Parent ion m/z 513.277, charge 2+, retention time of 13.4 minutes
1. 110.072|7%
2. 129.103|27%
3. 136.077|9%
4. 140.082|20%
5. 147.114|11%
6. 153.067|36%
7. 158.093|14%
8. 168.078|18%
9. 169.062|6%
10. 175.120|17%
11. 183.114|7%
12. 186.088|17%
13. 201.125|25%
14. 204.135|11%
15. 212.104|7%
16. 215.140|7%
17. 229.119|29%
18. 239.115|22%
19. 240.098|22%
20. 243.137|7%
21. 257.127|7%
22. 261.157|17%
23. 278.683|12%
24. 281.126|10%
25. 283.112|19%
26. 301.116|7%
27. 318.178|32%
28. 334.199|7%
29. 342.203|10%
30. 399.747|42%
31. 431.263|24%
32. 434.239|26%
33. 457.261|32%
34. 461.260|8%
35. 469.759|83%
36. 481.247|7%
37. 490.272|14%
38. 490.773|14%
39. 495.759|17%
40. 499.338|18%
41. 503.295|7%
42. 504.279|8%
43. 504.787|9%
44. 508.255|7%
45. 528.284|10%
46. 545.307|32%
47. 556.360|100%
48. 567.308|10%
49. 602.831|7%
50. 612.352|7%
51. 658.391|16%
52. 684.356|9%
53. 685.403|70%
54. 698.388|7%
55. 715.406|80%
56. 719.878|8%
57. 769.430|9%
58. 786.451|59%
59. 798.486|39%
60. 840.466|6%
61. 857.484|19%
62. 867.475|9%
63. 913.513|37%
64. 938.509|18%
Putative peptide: N[-17.0265]AAAGLNLGGGK
Match confidence: 0.60
Neutral mass: 1024.539 Da
Ion assignments: {"y1 +K": 147.11, "y2 +G": 204.14, "y3 +G": 261.16, "y4 +G": 318.18, "y5 +L": 431.26, "y6 +N": 545.31, "y7 +L": 658.39, "y8 +G": 715.41, "y9 +A": 786.45, "y10 +A": 857.48, "b2 +N[-17.0265]A": 169.06, "b3 +A": 240.10, "b6 +AGL": 481.25, "y1-H2O": 129.10, "y6-NH3": 528.28, "y8-NH3": 698.39, "y9-NH3": 769.43, "y10-NH3": 840.47, "a3": 212.10}

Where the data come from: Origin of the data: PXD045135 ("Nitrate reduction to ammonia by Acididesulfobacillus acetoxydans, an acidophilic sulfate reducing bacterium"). The sample analysed here came from Acididesulfobacillus acetoxydans. The sample: strain: DSM 29876; material: cells; medium: anoxic basal medium with glycerol and yeast extract; time: mid-exponential phase; treatment: nitrate as electron acceptor (20 mM nitrate). Protease used: trypsin. The instrument in this experiment was Orbitrap Exploris 480; ions were fragmented by HCD.